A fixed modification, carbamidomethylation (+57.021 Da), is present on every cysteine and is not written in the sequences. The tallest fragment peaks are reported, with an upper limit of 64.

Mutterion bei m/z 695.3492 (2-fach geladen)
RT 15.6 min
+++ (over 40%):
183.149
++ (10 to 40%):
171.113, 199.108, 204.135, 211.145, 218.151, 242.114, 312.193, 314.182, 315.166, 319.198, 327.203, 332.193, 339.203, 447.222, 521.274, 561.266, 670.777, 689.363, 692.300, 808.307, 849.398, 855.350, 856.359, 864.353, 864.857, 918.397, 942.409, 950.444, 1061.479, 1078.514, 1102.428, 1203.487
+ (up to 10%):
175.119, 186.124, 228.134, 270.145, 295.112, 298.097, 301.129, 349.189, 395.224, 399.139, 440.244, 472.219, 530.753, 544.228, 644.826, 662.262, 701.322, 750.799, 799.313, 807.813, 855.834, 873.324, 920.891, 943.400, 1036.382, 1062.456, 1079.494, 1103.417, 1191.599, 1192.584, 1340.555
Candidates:
1) TPLQTCPATAMAK [very strong, 99%]
Elemental formula: C58H100N16O19S2
Precursor mass error: +3.3 ppm
Matched intensity: 29%
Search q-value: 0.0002
Residues whose order the peaks leave open: P7-A8, T9-A10, A12-K13
Fragment matches:
171.11,a2
199.11,b2
218.15,y2
270.15,int PAT
312.19,b3
339.20,int PLQ
349.19,y3
440.24,b4
521.27,y5
530.75,y10-H2O 2+
644.83,y12 2+
689.36,y7
701.32,b6
849.40,y8
950.44,y9
1061.48,y10-NH3
1078.51,y10
1191.60,y11

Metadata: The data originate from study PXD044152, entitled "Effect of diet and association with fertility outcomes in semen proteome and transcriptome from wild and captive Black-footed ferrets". The biological source of the sample is Mustela nigripes. Recorded for this sample: material: semen (pooled by diet group); method: C18 nanoLC 60 min, Orbitrap Exploris 480, data-dependent acquisition. The digest was prepared with trypsin.